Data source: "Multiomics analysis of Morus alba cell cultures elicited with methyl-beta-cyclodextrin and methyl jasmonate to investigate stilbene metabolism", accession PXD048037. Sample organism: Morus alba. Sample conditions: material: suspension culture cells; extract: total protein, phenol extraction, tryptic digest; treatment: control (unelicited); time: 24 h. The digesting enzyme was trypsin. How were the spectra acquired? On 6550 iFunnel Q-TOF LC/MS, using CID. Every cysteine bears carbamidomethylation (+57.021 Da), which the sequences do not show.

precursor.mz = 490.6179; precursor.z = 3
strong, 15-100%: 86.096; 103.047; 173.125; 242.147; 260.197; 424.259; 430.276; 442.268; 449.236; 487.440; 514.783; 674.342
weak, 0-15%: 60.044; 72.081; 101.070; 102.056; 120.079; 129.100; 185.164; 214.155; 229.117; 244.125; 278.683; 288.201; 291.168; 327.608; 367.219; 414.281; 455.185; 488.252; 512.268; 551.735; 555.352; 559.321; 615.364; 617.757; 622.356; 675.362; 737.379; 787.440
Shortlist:
  AGITVIQIDEAALR, probability 99%
Modifications: none
Molecular formula: C64H112N18O21
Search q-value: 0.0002
From protein: 5-methyltetrahydropteroyltriglutamate--homocysteine S-methyltransferase (L484_009365, W9R640)
Position in protein: 597-610
Residues whose order the peaks leave open: A1-I3, T4-V5, L13-R14
Assignments:
y2+	288.201
y4+	430.276
y5+	559.321
y6+	674.342
y7+	787.440
y9++	514.783
b3+	242.147
b5+	442.268
b6+	555.352
y8-H2O++	449.236
b5-H2O+	424.259
a2+	101.070
a3+	214.155
ID internal	229.117
Imm-V	72.081
Imm-L/I	86.096
Imm-E	102.056